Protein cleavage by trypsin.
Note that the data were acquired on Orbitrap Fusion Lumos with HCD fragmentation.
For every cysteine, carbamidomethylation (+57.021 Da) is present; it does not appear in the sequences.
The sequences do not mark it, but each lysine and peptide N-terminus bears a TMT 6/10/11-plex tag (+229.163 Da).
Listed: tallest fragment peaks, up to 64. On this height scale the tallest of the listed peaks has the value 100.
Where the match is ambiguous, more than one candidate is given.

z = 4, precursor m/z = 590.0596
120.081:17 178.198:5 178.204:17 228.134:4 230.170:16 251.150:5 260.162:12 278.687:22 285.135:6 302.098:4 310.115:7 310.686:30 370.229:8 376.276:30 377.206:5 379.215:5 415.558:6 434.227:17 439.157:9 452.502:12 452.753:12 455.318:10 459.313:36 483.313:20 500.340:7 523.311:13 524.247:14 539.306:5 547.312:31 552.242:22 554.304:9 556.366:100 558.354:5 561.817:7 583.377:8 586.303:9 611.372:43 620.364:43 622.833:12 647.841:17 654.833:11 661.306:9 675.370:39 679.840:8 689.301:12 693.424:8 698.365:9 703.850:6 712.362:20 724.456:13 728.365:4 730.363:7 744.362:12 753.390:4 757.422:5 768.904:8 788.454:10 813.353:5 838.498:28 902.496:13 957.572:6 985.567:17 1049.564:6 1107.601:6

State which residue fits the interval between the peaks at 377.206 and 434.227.
A gap of 57.021 fits glycine (G), residue mass 57.021.

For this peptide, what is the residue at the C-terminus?
Lysine, written K.

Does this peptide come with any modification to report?
Yes. Modification(s): oxidation on M1 and oxidation on M15.

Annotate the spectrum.
m/z 120.081: imm. F
m/z 230.170: whole tag
m/z 278.687: y3-CH4SO++
m/z 302.098: GDE internal
m/z 310.115: HGD internal
m/z 310.686: y3++
m/z 370.229: b2-CH4SO+
m/z 376.276: y1+
m/z 377.206: b1+
m/z 379.215: y4++
m/z 434.227: b2+
m/z 439.157: HGDE internal
m/z 459.313: y2-CH4SO+
m/z 483.313: b3-CH4SO+
m/z 523.311: y2+
m/z 547.312: b3+
m/z 554.304: y8-CH4SO++
m/z 556.366: y3-CH4SO+
m/z 586.303: y8++
m/z 611.372: b4-CH4SO+
m/z 620.364: y3+
m/z 622.833: y9-CH4SO++
m/z 654.833: y9++
m/z 675.370: b4+
m/z 679.840: b10++
m/z 693.424: y4-CH4SO+
m/z 724.456: b5-CH4SO+
m/z 728.365: y10++
m/z 744.362: b11++
m/z 757.422: y4+
m/z 788.454: b5+
m/z 838.498: b6-CH4SO+
m/z 902.496: b6+
m/z 985.567: b7-CH4SO+
m/z 1049.564: b7+
m/z 1107.601: y8-CH4SO+

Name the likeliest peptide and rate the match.
M[+15.9949]GLQINFHGDELHPM[+15.9949]K
Probability: 99%